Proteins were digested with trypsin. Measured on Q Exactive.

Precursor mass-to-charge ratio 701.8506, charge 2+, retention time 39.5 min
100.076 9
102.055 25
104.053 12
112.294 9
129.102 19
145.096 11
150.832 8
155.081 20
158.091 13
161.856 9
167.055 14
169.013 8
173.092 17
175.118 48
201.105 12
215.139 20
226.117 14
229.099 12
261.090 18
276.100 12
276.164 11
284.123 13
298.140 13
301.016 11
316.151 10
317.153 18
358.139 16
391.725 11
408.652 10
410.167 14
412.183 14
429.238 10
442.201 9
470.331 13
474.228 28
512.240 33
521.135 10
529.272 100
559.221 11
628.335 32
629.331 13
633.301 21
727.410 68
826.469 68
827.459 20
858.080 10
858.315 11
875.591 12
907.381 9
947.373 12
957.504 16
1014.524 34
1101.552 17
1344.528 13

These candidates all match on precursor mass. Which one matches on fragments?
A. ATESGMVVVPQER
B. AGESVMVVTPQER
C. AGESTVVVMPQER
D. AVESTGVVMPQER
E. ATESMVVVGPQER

Option A, ATESGMVVVPQER.

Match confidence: very strong, 99%
Assignments: Imm-E = 102.055 | Imm-M = 104.053 | a_2+ = 145.096 | b_2-H2O+ = 155.081 | y_1-NH3+ = 158.091 | b_2+ = 173.092 | y_1+ = 175.118 | int(PQ) = 226.117 | int(SGM) = 276.100 | b_3-H2O+ = 284.123 | y_4-NH3+ = 512.240 | y_4+ = 529.272 | b_6-H2O+ = 559.221 | y_5+ = 628.335 | y_6+ = 727.410 | y_7+ = 826.469 | y_8+ = 957.504 | y_9+ = 1014.524 | y_10+ = 1101.552